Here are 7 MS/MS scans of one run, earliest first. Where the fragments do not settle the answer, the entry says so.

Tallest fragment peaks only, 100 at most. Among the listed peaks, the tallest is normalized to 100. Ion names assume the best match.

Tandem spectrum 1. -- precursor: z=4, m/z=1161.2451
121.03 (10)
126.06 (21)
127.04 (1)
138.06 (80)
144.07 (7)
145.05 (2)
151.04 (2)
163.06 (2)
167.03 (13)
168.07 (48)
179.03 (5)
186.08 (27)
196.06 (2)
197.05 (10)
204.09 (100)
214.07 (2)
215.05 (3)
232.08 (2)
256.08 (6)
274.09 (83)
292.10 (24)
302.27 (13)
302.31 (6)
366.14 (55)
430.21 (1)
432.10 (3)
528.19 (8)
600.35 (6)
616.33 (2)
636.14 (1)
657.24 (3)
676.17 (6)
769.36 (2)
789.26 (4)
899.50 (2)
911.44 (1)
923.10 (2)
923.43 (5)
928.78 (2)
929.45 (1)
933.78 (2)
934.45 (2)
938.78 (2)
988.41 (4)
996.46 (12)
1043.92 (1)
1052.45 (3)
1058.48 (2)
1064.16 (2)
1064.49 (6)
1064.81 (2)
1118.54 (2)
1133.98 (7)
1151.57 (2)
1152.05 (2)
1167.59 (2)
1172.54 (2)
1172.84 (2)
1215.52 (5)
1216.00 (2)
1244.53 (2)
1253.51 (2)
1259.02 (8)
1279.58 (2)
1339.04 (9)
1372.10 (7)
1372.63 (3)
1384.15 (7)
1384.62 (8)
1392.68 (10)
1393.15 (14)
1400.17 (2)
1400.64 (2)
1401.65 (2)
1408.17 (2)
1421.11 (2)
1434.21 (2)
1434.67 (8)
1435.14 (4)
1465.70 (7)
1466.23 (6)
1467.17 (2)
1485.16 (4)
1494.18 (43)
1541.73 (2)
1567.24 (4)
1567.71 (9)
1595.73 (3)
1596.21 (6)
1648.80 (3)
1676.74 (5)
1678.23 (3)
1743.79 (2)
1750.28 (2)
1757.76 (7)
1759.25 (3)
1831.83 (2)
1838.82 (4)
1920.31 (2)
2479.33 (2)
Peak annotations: no ion series assigned
Plausible peptides: unidentified

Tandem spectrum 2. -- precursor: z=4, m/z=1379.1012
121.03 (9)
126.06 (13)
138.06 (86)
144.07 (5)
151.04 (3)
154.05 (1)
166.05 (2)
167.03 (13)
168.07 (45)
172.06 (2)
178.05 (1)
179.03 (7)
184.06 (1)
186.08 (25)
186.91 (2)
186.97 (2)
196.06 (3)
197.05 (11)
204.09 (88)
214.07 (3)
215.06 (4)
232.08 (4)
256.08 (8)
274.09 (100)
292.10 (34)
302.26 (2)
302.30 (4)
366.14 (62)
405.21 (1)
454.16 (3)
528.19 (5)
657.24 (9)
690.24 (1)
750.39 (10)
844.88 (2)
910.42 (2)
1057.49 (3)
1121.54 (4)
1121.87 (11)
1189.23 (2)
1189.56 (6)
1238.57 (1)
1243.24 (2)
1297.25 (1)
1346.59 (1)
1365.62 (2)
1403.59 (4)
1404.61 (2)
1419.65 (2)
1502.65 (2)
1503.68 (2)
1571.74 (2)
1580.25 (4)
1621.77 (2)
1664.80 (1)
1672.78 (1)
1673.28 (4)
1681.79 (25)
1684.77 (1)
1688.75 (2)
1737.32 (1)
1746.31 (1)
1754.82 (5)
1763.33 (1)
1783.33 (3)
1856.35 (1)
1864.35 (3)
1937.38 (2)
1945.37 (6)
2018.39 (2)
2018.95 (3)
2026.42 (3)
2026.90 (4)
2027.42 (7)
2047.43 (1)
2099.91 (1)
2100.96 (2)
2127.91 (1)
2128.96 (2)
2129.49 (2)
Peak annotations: 750.39 (y7), 910.42 (y8), 1057.49 (y9), 1346.59 (y12), 1403.59 (y13), 1502.65 (y14), 1688.75 (y16), 844.88 (y16 2+), 405.21 (b3), 138.06 (HexNAc fragment oxonium), 144.07 (HexNAc fragment oxonium), 168.07 (HexNAc-2H2O oxonium), 186.08 (HexNAc-H2O oxonium), 204.09 (HexNAc oxonium), 366.14 (HexHexNAc oxonium), 528.19 (Hex2HexNAc oxonium), 1121.54 (Y1 3+), 1189.23 (Y2 3+), 1243.24 (Y3 3+), 1297.25 (Y4 3+), 1580.25 (Y0 2+), 1681.79 (Y1 2+), 1783.33 (Y2 2+), 1864.35 (Y3 2+), 1945.37 (Y4 2+), 2026.42 (Y5 2+), 1121.87 (Y1 3+ isotope), 1189.56 (Y2 3+ isotope)
Plausible peptides:
  YIQVVYLHNNNISVVGSSDFC(+57.02)PPGHNTK, glycosylated (about 2353 Da of glycan, composition uncertain), taking the precursor as the M+1 isotope peak [90%]

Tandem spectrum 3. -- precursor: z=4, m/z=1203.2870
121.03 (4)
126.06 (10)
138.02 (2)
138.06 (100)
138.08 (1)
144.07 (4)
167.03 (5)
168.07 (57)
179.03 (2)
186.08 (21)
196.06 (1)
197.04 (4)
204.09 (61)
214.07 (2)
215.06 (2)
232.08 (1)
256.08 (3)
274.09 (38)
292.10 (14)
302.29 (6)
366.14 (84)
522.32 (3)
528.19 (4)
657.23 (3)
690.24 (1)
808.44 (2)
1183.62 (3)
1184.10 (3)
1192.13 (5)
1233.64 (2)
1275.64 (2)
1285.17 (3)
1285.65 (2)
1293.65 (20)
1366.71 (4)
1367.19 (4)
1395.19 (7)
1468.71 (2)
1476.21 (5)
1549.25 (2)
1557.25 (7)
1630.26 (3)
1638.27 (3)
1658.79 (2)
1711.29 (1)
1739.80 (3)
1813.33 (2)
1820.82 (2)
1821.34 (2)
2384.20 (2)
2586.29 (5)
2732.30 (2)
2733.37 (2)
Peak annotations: no ion series assigned
Plausible peptides: no peptide assigned

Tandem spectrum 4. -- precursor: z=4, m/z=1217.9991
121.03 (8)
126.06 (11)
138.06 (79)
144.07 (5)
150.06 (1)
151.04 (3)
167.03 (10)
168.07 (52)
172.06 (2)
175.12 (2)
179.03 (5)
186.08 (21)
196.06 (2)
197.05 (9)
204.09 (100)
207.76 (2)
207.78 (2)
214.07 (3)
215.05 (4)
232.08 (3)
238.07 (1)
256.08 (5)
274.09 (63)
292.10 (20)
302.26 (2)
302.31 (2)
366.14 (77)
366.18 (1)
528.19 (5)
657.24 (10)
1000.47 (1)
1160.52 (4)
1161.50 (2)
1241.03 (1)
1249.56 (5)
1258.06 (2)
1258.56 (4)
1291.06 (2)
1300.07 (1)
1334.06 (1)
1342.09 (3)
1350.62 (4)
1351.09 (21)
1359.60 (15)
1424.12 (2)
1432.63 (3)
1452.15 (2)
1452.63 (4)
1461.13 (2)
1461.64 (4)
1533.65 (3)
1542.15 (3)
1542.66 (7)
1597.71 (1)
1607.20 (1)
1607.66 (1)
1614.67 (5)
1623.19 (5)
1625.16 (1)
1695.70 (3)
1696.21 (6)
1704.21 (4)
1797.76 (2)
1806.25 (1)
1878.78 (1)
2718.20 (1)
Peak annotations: no ion series assigned
Plausible peptides: unknown

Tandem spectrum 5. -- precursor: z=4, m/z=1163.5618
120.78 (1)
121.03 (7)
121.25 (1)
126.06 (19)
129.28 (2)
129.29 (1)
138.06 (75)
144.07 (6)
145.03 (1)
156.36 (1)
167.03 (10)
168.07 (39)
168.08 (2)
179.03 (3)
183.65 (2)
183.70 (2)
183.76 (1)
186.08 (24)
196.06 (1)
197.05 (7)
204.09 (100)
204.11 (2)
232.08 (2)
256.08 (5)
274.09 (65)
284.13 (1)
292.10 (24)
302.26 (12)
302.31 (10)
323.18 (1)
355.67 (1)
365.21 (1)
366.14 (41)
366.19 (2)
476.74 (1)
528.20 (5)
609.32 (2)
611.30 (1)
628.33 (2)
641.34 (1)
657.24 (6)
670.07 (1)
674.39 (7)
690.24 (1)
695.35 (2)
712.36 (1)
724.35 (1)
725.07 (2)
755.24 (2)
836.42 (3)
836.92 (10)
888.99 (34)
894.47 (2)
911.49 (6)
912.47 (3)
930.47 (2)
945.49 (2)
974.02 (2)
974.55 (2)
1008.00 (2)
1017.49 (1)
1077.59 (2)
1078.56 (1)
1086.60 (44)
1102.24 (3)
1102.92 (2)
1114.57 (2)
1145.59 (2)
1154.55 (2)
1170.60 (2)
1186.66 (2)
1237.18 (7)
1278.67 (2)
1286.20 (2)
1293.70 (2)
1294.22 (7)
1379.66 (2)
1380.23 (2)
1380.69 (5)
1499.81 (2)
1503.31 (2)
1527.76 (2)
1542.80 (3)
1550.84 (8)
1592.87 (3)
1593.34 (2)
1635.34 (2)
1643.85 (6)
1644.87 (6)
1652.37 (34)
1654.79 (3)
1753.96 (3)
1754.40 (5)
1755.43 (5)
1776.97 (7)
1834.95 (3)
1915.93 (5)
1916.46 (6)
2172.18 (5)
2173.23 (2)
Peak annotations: 674.39 (y6), 641.34 (y11 2+), 1776.97 (y16), 888.99 (y16 2+), 974.02 (y18 2+), 2172.18 (y20), 1086.60 (y20 2+), 1186.66 (y22 2+), 1237.18 (y23 2+), 1293.70 (y24 2+), 628.33 (b6), 1077.59 (y20-H2O 2+), 611.30 (b6-NH3), 712.36 (b7-NH3), 911.49 (b9-H2O), 912.47 (b9-NH3), 138.06 (HexNAc fragment oxonium), 144.07 (HexNAc fragment oxonium), 168.07 (HexNAc-2H2O oxonium), 186.08 (HexNAc-H2O oxonium), 204.09 (HexNAc oxonium), 274.09 (NeuAc-H2O oxonium), 292.10 (NeuAc oxonium), 366.14 (HexHexNAc oxonium), 528.20 (Hex2HexNAc oxonium), 657.24 (HexHexNAcNeuAc oxonium), 1550.84 (Y0 2+), 1652.37 (Y1 2+), 1834.95 (Y3 2+)
Plausible peptides:
  IADTN(+1548.54)ITSIPQGLPPSLTELHLDGNKISR isolated at M+2 [90%]
Intensity explained: 71%

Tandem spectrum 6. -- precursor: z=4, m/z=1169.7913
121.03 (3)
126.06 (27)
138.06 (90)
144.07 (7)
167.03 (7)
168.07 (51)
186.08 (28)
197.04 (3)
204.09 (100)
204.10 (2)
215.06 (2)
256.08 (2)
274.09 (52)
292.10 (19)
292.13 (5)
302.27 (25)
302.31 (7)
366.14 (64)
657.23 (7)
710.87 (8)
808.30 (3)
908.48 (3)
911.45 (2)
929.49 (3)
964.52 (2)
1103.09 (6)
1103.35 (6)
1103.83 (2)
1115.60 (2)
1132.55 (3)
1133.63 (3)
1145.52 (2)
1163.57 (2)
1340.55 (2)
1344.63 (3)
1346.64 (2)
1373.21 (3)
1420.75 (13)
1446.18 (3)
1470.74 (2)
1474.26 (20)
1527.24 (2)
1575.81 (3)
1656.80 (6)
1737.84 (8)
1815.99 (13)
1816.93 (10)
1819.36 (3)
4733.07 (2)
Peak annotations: no ion series assigned
Plausible peptides: no confident match

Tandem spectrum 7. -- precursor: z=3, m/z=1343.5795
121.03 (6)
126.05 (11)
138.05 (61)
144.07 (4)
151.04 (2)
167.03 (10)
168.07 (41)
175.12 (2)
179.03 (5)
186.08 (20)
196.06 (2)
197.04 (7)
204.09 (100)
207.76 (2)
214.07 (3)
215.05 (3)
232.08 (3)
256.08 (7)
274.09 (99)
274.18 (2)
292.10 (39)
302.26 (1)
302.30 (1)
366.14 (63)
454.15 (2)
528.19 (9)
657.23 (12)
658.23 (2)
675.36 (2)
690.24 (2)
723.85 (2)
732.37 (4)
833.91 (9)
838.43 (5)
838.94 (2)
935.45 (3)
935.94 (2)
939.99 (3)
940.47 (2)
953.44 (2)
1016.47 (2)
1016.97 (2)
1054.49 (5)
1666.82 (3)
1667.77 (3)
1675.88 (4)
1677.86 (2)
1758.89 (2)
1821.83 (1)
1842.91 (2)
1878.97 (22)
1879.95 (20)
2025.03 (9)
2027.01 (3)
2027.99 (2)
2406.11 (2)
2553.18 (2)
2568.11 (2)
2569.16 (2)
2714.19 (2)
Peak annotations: 175.12 (y1), 274.18 (y2), 675.36 (y5), 838.43 (y6), 953.44 (y7), 1054.49 (y8), 732.37 (y12 2+), 935.45 (y7-H2O), 723.85 (y12-NH3 2+), 138.05 (HexNAc fragment oxonium), 144.07 (HexNAc fragment oxonium), 168.07 (HexNAc-2H2O oxonium), 186.08 (HexNAc-H2O oxonium), 204.09 (HexNAc oxonium), 274.09 (NeuAc-H2O oxonium), 292.10 (NeuAc oxonium), 366.14 (HexHexNAc oxonium), 528.19 (Hex2HexNAc oxonium), 657.23 (HexHexNAcNeuAc oxonium), 939.99 (Y1 2+), 1675.88 (Y0), 1878.97 (Y1), 2025.03 (Y1+Fuc), 2406.11 (Y4)
Plausible peptides:
  VLPVN(+2350.83)VTDYC(+57.02)QLVR isolated at M+2 [90%]
Intensity explained: 79%

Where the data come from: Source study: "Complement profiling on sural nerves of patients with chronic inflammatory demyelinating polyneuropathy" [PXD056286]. Sample origin: Homo sapiens. Conditions of this sample: material: sural nerve. Enzyme used for proteolysis: trypsin. Acquisition details: instrument Q Exactive HF, fragmentation HCD.